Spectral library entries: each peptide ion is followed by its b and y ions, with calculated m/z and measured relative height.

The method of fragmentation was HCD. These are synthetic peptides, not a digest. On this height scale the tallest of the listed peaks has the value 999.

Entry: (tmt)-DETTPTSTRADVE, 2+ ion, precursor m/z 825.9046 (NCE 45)
148.060 (100) (y1)
247.129 (100) (y2)
345.197 (999) (b1)
433.193 (20) (y4)
474.240 (619) (b2)
575.287 (490) (b3)
589.294 (70) (y5)
609.812 (80) (b9++)
645.330 (30) (b10++)
676.335 (759) (b4)
690.342 (70) (y6)
702.844 (200) (b11++)
773.388 (10) (b5)
777.374 (50) (y7)
874.436 (130) (b6)
878.421 (30) (y8)
961.468 (40) (b7)
975.474 (170) (y9)
1062.515 (20) (b8)
1076.522 (30) (y10)
1177.570 (90) (y11)
1306.612 (80) (y12)

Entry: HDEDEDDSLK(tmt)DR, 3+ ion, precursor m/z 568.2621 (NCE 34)
175.119 (290) (y1)
253.093 (350) (b2)
290.146 (10) (y2)
371.120 (10) (b6++)
382.136 (40) (b3)
424.264 (619) (y5++)
481.777 (310) (y6++)
497.163 (90) (b4)
539.291 (80) (y7++)
603.812 (210) (y8++)
626.205 (30) (b5)
661.325 (150) (y9++)
707.320 (40) (b10++)
725.847 (500) (y10++)
741.232 (80) (b6)
764.834 (120) (b11++)
783.360 (999) (y11++)
856.259 (140) (b7)

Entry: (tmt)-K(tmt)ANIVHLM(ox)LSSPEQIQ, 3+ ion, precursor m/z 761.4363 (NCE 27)
147.076 (999) (y1)
260.160 (737) (y2)
388.219 (65) (y3)
443.300 (16) (b4++)
492.834 (82) (b5++)
561.363 (180) (b6++)
587.428 (16) (b1)
614.314 (147) (y5)
617.905 (164) (b7++)
691.423 (229) (b8++)
701.346 (16) (y6)
747.965 (213) (b9++)
791.481 (197) (b10++)
834.997 (393) (b11++)
885.592 (33) (b4)
948.045 (295) (b13++)
984.661 (65) (b5)
1012.074 (557) (b14++)
1068.616 (147) (b15++)
1121.719 (33) (b6)
1234.804 (16) (b7)

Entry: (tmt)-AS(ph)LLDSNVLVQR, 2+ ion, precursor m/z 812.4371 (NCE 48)
175.119 (999) (y1)
301.207 (709) (b1)
303.178 (240) (y2)
402.246 (140) (y3)
468.206 (40) (b2)
515.330 (130) (y4)
581.290 (50) (b3)
614.398 (230) (y5)
694.374 (50) (b4)
728.441 (60) (y6)
809.401 (30) (b5)
815.473 (450) (y7)
930.500 (190) (y8)
1043.584 (30) (y9)

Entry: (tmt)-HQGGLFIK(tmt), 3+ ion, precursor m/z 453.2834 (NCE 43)
184.118 (200) (b1++)
248.147 (280) (b2++)
276.658 (490) (b3++)
305.169 (460) (b4++)
367.229 (599) (b1)
376.276 (999) (y1)
489.360 (440) (y2)
495.288 (110) (b2)
552.309 (130) (b3)
609.331 (490) (b4)
636.428 (170) (y3)
722.415 (90) (b5)
749.512 (10) (y4)

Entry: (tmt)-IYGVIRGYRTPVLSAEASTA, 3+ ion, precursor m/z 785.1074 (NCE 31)
191.103 (999) (y2)
278.135 (194) (y3)
343.254 (472) (b1)
466.300 (388) (b6++)
494.811 (83) (b7++)
576.342 (83) (b8++)
654.393 (388) (b9++)
662.407 (222) (b4)
704.917 (111) (b10++)
753.443 (194) (b11++)
859.519 (139) (b13++)
1003.075 (722) (b16++)
1006.034 (388) (y19++)
1038.594 (444) (b17++)
1082.110 (444) (b18++)
1422.722 (111) (y14)

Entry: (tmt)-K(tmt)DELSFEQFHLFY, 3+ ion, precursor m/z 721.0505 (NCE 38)
329.150 (30) (y2)
351.731 (80) (b2++)
416.252 (50) (b3++)
472.794 (40) (b4++)
516.310 (130) (b5++)
579.293 (10) (y4)
589.845 (180) (b6++)
654.366 (509) (b7++)
702.455 (20) (b2)
718.395 (999) (b8++)
791.930 (260) (b9++)
831.498 (10) (b3)
944.582 (10) (b4)
1031.614 (20) (b5)
1307.725 (30) (b7)
1435.783 (20) (b8)

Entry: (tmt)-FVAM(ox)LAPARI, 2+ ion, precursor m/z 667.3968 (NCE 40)
132.102 (20) (y1)
288.203 (60) (y2)
359.240 (10) (y3)
377.239 (999) (b1)
456.293 (250) (y4)
476.307 (500) (b2)
527.330 (270) (y5)
547.344 (519) (b3)
640.414 (170) (y6)
694.380 (210) (b4)
807.464 (80) (b5)
878.501 (70) (b6)
957.555 (20) (y9)

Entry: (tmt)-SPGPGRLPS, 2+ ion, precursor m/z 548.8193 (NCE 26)
203.103 (260) (y2)
316.187 (70) (y3)
317.202 (649) (b1)
390.722 (60) (y8++)
391.230 (410) (b6++)
447.772 (410) (b7++)
471.276 (90) (b3)
496.298 (160) (b8++)
626.362 (70) (y6)
780.436 (999) (y8)
781.452 (260) (b6)

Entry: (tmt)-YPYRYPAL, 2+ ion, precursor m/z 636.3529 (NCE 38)
132.102 (30) (y1)
203.139 (50) (y2)
300.192 (400) (y3)
393.234 (999) (b1)
405.229 (759) (b4++)
440.240 (20) (y7++)
463.255 (120) (y4)
486.761 (100) (b5++)
490.286 (40) (b2)
570.806 (80) (b7++)
619.356 (40) (y5)
653.350 (140) (b3)
782.420 (30) (y6)
809.451 (30) (b4)
879.472 (599) (y7)